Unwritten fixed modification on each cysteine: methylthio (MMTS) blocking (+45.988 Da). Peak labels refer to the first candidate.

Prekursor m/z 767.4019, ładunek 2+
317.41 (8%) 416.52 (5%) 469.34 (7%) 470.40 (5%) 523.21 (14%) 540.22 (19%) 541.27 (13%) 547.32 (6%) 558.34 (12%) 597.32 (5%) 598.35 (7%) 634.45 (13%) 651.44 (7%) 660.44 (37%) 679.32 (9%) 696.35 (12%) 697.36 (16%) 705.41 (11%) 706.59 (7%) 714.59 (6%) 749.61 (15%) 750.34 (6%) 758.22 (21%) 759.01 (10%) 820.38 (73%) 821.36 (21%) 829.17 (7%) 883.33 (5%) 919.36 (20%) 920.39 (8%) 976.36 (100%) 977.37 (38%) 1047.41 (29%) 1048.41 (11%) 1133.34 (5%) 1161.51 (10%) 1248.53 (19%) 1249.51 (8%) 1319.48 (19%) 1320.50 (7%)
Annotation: 317.41 = y3 +VAK, 547.32 = y5 +MV, 634.45 = y6 +S, 705.41 = y7 +A, 820.38 = y8 +D, 919.36 = y9 +V, 976.36 = y10 +G, 1047.41 = y11 +A, 1161.51 = y12 +N, 1248.53 = y13 +S, 1319.48 = y14 +A, 660.44 = y14 2+, 558.34 = b6, 829.17 = b9 +GVD, 651.44 = y14-H2O 2+, 469.34 = b5-H2O, 540.22 = b6-H2O, 597.32 = b7-H2O, 598.35 = b7-NH3, 696.35 = b8-H2O, 697.36 = b8-NH3, 883.33 = b10-NH3, 758.22 = parent-H2O 2+, 821.36 = y8 iso1, 920.39 = y9 iso1, 977.37 = y10 iso1, 1048.41 = y11 iso1, 1249.51 = y13 iso1, 1320.50 = y14 iso1
Best hit: TIASNAGVDASMVVAK - almost certain
Mods: none | Molecular formula: C64H112N18O23S | Theoretical neutral mass: 1532.7868 Da | Precursor error: +1.6 ppm | Intensity explained: 85% | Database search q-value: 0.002 | Protein: Heat shock protein 60 (BEMITA_LOCUS8461, A0A7S5HG04) | Position in protein: 476-491 | Measured neutral mass: 1532.789 Da | Cleavage: one end was not made by the enzyme

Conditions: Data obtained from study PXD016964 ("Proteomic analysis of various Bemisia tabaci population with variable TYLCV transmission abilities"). The sample is from Bemisia tabaci. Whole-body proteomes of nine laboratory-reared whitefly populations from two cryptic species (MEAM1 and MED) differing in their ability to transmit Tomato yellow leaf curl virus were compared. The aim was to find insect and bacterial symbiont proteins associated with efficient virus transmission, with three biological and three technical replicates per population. Adults ground in liquid nitrogen, TCA-acetone precipitation, urea solubilisation, DTT reduction, MMTS blocking, trypsin digestion, SPE desalting; nanoLC C18 on LTQ Orbitrap Velos, top-10 DDA, triplicate injections with blanks. Experimental condition: material: whole adult insects; medium: cotton seedlings. Protease used: trypsin. Spectra were acquired on LTQ Orbitrap Velos. Expect fragment mass errors of up to 0.5 m/z.